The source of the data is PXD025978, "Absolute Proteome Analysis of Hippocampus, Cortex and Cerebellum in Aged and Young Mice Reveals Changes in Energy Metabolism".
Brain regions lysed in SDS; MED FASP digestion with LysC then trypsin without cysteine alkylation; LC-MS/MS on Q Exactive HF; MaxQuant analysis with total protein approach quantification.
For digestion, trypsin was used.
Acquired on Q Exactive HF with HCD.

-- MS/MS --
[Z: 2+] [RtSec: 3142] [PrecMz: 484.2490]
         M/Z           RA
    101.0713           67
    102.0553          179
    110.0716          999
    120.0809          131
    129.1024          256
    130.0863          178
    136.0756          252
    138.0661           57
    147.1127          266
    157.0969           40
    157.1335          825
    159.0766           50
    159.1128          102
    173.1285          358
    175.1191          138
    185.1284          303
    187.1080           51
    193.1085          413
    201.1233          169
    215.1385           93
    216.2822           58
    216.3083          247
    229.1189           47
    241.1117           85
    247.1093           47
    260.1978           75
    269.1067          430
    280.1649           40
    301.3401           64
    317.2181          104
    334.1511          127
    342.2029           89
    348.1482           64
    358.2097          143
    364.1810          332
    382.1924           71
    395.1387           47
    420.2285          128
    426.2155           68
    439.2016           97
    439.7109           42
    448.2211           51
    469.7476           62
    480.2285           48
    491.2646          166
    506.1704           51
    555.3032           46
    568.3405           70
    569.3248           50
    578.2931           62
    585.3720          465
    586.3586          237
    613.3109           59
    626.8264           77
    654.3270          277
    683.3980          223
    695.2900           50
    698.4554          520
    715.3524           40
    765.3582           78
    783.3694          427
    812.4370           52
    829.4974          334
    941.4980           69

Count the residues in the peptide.
The peptide has 9 residues.

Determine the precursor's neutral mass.
The m/z less the proton mass (1.00728), all multiplied by 2, is 966.483 Da.

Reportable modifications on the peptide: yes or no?
No, none to report.

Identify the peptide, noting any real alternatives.
ALEYACGIK
Est. probability: 99%

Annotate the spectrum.
y1	147.1127
y2	260.1978
y3	317.2181
y4	420.2285
y5	491.2646
y6	654.3270
y7	783.3694
b2	185.1284
y1-H2O	129.1024
y1-NH3	130.0863
y7-H2O	765.3582
a2	157.1335
int YACG	395.1387
imm(E)	102.0553
imm(Y)	136.0756